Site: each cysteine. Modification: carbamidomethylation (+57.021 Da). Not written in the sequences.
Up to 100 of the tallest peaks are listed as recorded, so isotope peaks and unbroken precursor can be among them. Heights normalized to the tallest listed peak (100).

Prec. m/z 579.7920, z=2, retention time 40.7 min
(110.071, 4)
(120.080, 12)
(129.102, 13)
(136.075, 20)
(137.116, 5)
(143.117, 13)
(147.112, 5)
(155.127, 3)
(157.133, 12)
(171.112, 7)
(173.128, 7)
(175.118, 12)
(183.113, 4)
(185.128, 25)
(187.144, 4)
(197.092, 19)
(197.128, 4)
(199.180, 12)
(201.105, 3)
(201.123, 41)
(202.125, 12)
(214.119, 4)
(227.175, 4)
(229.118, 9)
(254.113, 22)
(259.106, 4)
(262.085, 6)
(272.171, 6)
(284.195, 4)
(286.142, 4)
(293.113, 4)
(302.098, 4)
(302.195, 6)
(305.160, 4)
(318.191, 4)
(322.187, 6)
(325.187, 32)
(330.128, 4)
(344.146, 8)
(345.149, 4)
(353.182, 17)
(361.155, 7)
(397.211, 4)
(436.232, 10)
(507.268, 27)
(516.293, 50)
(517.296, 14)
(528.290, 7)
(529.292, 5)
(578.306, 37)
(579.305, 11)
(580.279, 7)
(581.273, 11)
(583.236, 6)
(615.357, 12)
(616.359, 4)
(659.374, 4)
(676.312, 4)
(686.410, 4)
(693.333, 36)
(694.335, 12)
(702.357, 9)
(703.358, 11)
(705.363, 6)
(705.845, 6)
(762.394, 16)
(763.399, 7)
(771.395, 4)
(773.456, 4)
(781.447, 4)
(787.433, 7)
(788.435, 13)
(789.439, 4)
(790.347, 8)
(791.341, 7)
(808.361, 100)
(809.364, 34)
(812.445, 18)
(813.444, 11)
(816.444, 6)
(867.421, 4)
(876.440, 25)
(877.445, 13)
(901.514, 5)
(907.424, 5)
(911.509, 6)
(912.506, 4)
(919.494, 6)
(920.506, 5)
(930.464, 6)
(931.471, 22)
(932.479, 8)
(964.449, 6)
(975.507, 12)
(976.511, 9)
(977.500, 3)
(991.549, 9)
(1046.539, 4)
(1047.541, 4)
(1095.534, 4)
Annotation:
120.080  imm(F)
137.116  y1-H2O
155.127  y1
201.123  a2
202.125  a2 iso1
229.118  b2
302.195  y2
344.146  b3
345.149  b3 iso1
528.290  y4
702.357  y6
930.464  y8
Best candidate: DIDISSPEFK(+8.01)
Match confidence: likely

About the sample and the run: The sample was sourced from Homo sapiens. The sample: strain: PC-3; material: cells; extract: streptavidin pull-down of APEX-biotinylated proteins; silac mix: light empty-vector APEX control and heavy APEX-G3BP1. Protease used: trypsin. These are HCD spectra acquired on Orbitrap Fusion Lumos.